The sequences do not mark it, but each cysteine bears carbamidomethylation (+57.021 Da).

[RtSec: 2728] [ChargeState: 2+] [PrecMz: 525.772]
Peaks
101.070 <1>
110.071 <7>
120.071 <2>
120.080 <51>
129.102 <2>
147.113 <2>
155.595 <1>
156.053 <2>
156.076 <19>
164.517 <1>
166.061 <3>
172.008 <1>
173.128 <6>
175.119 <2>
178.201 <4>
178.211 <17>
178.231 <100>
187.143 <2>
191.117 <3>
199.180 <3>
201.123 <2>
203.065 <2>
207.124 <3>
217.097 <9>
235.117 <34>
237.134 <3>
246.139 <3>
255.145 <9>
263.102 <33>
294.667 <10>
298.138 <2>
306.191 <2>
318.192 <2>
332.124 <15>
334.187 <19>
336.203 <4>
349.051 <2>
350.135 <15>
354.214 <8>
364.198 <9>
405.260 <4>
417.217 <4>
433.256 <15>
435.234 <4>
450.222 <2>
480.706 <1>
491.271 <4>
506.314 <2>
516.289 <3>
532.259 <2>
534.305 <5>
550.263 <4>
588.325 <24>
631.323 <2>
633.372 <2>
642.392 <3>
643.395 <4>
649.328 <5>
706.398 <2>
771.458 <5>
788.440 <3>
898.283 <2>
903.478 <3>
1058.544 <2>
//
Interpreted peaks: y1 +H (156.076); y2 +V (255.145); y3 +V (354.214); y4 +H (491.271); y4^2+ (246.139); y5 +P (588.325); y5^2+ (294.667); y7 +SL (788.440); b2 +FD (263.102); b3 +S (350.135); y2-H2O (237.134); y3-H2O (336.203); b3-H2O (332.124); int. PHV (334.187); int. PHVV (433.256); int. SLPH (435.234); imm. H (110.071); imm. F (120.080)
ID: FDSLPHVVH (99%)
Mods: none | Formula: C49H71N13O13 | Calculated monoisotopic mass: 1049.5294 Da | Explained intensity: 47% | Cleavages seen: 7 of 8 | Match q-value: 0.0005 | Observed mass: 1049.529 Da | Order not shown by the fragments: F1-D2

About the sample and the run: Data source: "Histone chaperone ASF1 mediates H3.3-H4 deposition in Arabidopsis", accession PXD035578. This one is from Arabidopsis thaliana. Recorded for this sample: strain: Col-0; method: IP-MS, 140 min gradient, Orbitrap. Protease for the digest: trypsin. Ions fragmented via HCD.